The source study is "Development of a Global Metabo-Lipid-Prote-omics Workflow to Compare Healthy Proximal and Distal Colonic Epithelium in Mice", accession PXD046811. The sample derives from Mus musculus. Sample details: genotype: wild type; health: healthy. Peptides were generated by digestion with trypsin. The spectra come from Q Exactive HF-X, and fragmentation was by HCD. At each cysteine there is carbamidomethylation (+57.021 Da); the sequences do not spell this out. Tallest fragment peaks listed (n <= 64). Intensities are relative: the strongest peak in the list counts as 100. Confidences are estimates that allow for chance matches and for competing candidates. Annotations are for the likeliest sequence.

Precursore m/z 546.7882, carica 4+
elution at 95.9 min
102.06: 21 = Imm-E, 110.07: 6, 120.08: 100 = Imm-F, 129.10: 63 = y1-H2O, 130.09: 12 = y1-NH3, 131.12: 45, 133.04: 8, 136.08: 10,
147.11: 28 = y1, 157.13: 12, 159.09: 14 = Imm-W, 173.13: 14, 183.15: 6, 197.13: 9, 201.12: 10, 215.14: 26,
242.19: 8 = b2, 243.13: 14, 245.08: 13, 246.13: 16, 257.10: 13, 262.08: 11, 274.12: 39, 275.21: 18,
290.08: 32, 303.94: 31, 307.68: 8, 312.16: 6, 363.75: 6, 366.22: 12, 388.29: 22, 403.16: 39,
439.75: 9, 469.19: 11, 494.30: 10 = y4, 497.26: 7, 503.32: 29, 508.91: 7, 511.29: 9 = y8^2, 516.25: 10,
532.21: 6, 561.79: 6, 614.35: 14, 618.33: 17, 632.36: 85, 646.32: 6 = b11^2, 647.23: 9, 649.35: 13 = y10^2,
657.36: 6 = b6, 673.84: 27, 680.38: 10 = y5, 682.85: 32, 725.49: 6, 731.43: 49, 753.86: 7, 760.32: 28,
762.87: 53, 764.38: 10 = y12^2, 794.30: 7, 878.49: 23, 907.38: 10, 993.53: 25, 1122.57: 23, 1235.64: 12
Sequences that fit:
1) KIEASQTEFEKNVWSFLK - probable, 90%
Mass error: -1.2 ppm
Explained intensity: 25%
Organism: Mus musculus
Residues whose order the peaks leave open: K1-I2, E3-Q6, T7-E8, F9-E10, N12-V13, S15-L17
Probable co-eluting peptide: LCELEDFVEDLKK, 3+, precursor 546.61. Ions: b2 = 274.12, y2 = 275.21, y3 = 388.29, b3 = 403.16, y4 = 503.32, b4 = 516.25, y5 = 632.36, y6 = 731.43, b6 = 760.32, y7 = 878.49, b7 = 907.38, y8 = 993.53, y9 = 1122.57